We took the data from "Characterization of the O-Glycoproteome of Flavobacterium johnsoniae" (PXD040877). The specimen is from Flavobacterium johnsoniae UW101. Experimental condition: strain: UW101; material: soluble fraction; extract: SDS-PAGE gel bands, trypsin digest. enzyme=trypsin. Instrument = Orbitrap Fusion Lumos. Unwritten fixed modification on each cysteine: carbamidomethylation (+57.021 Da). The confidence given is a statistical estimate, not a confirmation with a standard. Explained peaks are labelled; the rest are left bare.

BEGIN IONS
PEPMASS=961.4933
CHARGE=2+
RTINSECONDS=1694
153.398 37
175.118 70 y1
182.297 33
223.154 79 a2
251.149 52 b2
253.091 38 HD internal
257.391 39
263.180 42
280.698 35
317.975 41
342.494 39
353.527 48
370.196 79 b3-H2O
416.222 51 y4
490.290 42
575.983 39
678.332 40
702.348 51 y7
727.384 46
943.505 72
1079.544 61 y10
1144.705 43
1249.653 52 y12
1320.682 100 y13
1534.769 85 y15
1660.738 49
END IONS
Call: HLHDVAGIYTLSAQPGSR
Match probability: 90%
Elemental formula: C84H132N26O26
Theoretical neutral mass: 1920.9806 Da
Share of listed intensity explained: 53%
Bond coverage: 8 of 17
From protein: GH141-like insertion domain-containing protein (Fjoh_4114, A5FCE8)
Organism: Flavobacterium johnsoniae
Precursor neutral mass: 1920.972 Da